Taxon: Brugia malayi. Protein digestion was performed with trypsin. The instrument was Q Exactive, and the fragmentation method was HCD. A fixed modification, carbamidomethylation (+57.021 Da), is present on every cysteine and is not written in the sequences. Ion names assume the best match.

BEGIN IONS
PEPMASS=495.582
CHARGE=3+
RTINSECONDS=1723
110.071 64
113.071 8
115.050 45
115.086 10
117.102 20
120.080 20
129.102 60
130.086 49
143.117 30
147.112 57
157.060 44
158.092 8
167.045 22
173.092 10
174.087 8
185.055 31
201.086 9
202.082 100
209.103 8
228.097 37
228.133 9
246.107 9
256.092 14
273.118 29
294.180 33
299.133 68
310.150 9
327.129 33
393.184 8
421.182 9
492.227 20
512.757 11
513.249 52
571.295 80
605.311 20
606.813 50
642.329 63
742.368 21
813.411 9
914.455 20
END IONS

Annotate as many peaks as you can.
y1 +K at 147.112, y4 +ESE at 492.227, y5 +I at 605.311, y6 +H at 742.368, y7 +A at 813.411, y8 +T at 914.455, y11++ +AVQ at 606.813, y12++ +A at 642.329, b2 +SN at 202.082, b3 +A at 273.118, y1-H2O at 129.102, y1-NH3 at 130.086, y3-H2O++ at 173.092, y9-H2O++ at 512.757, y9-NH3++ at 513.249, b2-NH3 at 185.055, b3-NH3 at 256.092, b4-NH3 at 327.129, a2 at 174.087, int(AH) at 209.103, int(VQ) at 228.133, int(TAH) at 310.150, H immonium at 110.071

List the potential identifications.
SNAAVQTAHIESEK
Reliability: almost certain

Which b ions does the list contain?
b2 and b3.

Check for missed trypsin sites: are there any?
No, none.

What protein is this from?
Uncharacterized protein (Bma-pat-12, A0A4E9F195), residues 1119 to 1132 (shared; other genes: 2).

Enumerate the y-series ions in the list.
y1, y4, y5, y6, y7, y8, y11 and y12.